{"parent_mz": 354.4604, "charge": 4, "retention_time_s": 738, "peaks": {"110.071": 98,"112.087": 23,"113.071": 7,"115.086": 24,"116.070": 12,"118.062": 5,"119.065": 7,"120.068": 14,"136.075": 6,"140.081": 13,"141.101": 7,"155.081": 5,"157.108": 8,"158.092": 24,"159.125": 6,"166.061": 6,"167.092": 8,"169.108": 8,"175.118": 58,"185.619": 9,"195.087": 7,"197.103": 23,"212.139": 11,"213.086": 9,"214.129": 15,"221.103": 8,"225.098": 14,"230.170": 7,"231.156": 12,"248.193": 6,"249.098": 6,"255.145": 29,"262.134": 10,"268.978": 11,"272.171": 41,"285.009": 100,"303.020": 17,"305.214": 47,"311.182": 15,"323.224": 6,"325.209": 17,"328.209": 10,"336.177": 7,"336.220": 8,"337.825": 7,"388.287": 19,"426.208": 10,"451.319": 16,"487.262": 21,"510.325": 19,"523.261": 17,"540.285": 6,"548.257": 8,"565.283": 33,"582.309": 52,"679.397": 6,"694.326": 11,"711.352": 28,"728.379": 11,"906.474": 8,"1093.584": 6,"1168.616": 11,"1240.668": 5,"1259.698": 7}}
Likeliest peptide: RGRPDEK(+304.21)PR
Est. probability: 99%
Competing matches: n/a
Modifications: a TMTpro tag on K7; Explained intensity: 39%; Cleavages seen: 6 of 8; Protein: Hepatoma-derived growth factor-related protein 2 (Hdgfl2, Q3UMU9); Location: 429-437; Organism: Mus musculus; Observed mass: 1413.812 Da
Identified fragments: 112.087 Imm-R-NH3, 157.108 y_1-H2O, 158.092 y_1-NH3, 175.118 y_1, 185.619 b_3^2, 197.103 b_2-NH3, 214.129 b_2, 255.145 y_2-NH3, 272.171 y_2, 305.214 intact tag, 311.182 internal GRP, 426.208 internal GRPD, 565.283 b_5-NH3, 582.309 b_5, 694.326 b_6-NH3, 711.352 b_6

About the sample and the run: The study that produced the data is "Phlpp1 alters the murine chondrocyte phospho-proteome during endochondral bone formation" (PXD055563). The sample derives from Mus musculus. Experimental condition: material: chondrocytes; extract: total protein (unenriched); fraction: 02. Proteins were digested with trypsin. Acquisition instrument: Orbitrap Fusion Lumos.